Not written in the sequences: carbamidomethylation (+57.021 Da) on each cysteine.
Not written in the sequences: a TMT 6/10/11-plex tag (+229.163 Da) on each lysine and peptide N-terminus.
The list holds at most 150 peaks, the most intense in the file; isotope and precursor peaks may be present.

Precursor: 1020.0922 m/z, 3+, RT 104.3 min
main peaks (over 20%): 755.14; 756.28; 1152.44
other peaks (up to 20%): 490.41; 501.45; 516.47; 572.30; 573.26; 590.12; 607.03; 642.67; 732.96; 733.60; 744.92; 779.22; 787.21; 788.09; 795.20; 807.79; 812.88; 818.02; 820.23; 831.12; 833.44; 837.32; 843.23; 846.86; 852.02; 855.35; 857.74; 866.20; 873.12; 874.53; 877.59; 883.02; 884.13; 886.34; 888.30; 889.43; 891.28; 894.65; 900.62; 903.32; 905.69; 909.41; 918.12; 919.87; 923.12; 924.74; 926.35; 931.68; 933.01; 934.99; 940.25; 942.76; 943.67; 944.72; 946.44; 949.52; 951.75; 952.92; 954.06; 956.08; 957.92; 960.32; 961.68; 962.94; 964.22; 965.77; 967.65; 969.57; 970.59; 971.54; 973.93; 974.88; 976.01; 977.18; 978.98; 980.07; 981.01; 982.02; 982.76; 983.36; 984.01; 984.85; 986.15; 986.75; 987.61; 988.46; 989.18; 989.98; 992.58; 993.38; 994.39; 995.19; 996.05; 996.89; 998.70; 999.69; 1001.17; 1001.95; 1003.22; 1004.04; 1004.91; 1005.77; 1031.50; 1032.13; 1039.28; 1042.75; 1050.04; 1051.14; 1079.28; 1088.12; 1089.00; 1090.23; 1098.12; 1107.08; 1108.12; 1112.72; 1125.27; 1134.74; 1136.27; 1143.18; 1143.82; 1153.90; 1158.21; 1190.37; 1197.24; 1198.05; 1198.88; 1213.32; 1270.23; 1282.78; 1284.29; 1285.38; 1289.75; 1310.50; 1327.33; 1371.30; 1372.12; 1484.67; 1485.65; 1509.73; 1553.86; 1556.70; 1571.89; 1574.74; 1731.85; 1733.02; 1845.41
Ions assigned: 755.14 y5; 1152.44 b20(2+); 756.28 y5+i; 1484.67 b12; 1197.24 b9; 883.02 y6; 1143.18 b20-18(2+); 1485.65 b12+i; 884.13 y6+i; 1198.05 b9+i; 1004.91 y17(2+); 1213.32 y9; 1371.30 b11; 795.20 b5; 1270.23 y10; 1372.12 b11+i
Proposed peptides:
1) TGSCCGPTFSSLSCGGGCLQPCCYR | 0.99
Mods: only the fixed ones | Formula: C119[13C]4H193N36[15N]O42S6 | Theoretical neutral mass: 3057.2533 Da | Mass error: +0.5 ppm | Intensity explained: 36%

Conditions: Sampled organism(s): Homo sapiens. Cells and islets lysed, FASP digestion, TMT 11-plex labelling, offline basic pH reversed-phase fractionation into 12 fractions; nanoLC (Accucore C18, 2.5 h gradient) on Orbitrap Fusion with multi-notch SPS-MS3 quantification. The sample: run type: fraction series; material: hiPSC-derived pancreatic endocrine cells and adult pancreatic islets (mixed in TMT pool); extract: basic pH reversed-phase peptide fraction. Peptides were produced with trypsin as the protease. Instrument used: Orbitrap Fusion. Fragmentation used: CID. Fragment m/z values are accurate only to about 0.5.